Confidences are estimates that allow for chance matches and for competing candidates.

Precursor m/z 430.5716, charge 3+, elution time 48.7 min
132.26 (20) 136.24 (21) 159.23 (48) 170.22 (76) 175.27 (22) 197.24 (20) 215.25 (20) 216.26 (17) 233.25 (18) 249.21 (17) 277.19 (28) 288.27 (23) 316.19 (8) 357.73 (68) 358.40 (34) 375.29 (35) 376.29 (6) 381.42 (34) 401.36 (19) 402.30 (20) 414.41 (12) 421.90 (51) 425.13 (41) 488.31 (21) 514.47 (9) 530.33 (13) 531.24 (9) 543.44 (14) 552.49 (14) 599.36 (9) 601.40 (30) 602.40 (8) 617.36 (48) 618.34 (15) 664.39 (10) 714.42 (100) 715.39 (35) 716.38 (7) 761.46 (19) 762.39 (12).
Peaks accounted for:
175.27 y1
288.27 y2
402.30 y3
530.33 y4
617.36 y5
714.42 y6
357.73 y6(2+)
414.41 y7(2+)
552.49 y9(2+)
316.19 b2
159.23 imm. W
618.34 y5 M+1
715.39 y6 M+1
Match: WEFIPSKNLR
ID confidence: firm
Modifications: none
Formula: C61H92N16O15
Monoisotopic mass: 1288.6928 Da
Share of listed intensity explained: 41%
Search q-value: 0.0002
Measured neutral mass: 1288.693 Da
Residues the ladder does not order: none

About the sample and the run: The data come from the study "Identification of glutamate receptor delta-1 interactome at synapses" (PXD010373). The sample was taken from Mus musculus. Experimental condition: strain: Swiss; material: brain synaptic membrane fraction; time: postnatal day 15; extract: immunoprecipitation, on-bead tryptic digest. The peptides come from proteins digested with trypsin. Instrument: Orbitrap Fusion Lumos (fragmentation by HCD). MS2 resolution: low (0.5 m/z tolerance).